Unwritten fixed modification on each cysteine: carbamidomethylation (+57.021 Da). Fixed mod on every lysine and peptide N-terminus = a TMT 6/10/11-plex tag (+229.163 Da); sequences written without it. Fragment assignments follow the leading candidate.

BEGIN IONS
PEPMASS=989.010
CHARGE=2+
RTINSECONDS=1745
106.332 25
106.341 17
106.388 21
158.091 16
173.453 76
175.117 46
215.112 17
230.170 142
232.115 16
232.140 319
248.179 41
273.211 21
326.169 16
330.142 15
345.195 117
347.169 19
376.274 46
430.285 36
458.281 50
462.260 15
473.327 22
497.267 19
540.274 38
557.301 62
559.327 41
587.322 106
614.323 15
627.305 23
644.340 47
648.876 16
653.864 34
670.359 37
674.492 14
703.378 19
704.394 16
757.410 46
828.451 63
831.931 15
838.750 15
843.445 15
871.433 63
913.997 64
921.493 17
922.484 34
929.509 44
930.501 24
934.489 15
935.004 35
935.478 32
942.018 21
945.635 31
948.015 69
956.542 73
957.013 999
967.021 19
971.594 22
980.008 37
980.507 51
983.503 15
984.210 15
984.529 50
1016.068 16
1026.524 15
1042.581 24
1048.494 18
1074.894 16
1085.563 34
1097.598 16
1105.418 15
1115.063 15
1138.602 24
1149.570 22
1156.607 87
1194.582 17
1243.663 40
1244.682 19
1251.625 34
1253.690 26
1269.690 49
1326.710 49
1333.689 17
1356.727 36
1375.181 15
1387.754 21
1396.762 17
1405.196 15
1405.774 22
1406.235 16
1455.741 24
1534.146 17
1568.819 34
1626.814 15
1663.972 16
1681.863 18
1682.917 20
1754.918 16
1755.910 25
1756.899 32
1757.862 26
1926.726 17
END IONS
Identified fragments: 158.09 y1-NH3, 175.12 y1, 215.11 y2-NH3, 230.17 intact tag, 232.14 y2, 326.17 int(PLD), 330.14 y3-NH3, 345.20 b1, 347.17 y3, 430.29 a2, 458.28 b2, 540.27 y5-NH3, 557.30 y5, 559.33 a3, 587.32 b3, 627.31 y6-NH3, 644.34 y6, 670.36 b4-CH4SO, 757.41 y7, 828.45 y8, 871.43 b6-CH4SO, 929.51 y9, 957.01 parent-CH4SO^2, 980.01 parent-H2O^2, 980.51 parent-NH3^2, 1042.58 y10, 1085.56 b8-CH4SO, 1138.60 y11-H2O, 1149.57 b8, 1156.61 b9-CH4SO, 1243.66 y12, 1269.69 b10-CH4SO, 1333.69 b10, 1356.73 b11-CH4SO, 1455.74 y14-CH4SO, 1568.82 y15-CH4SO
Assignment: DLEM[+15.9949]SNLTALSPLDGR
Reliability: very high
Mods: oxidation on M4; Bond coverage: 13 of 15; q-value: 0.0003

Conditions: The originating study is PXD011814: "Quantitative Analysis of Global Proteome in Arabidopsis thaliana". Sample organism: Arabidopsis thaliana. Recorded for this sample: material: seedling. Peptides were produced with trypsin as the protease. Fragmentation: HCD; instrument: Q Exactive.